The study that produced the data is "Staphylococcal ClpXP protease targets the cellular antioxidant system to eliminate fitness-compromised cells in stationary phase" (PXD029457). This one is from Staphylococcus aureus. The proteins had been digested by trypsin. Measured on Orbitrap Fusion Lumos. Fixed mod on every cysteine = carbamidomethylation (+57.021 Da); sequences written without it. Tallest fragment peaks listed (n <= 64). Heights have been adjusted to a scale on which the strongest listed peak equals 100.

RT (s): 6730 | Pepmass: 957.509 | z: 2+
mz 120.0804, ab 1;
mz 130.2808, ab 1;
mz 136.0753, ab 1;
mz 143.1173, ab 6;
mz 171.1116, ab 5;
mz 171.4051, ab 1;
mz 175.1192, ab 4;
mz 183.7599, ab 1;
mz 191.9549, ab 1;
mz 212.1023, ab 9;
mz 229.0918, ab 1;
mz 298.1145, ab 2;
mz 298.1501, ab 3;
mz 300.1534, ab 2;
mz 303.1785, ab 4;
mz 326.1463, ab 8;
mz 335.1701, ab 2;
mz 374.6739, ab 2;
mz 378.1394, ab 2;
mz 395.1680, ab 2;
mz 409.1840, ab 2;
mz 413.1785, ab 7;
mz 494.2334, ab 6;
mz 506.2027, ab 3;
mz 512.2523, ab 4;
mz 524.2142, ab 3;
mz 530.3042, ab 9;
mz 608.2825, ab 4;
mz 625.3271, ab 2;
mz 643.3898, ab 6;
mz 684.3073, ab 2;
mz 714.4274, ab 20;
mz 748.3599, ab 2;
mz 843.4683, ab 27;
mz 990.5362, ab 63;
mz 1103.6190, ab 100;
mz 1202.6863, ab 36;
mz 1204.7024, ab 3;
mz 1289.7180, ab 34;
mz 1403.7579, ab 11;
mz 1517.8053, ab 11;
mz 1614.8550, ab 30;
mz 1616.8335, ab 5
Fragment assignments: 175.12 (y1 +R), 303.18 (y3 +AG), 1289.72 (y12), 1614.86 (y15 +DLP), 300.15 (b3 +ADI), 625.33 (b6 +DLP), 120.08 (immonium F)
Best hit: ADIDLPFERAAAIDLAGR
Confidence: uncertain
Measured neutral mass: 1913.003 Da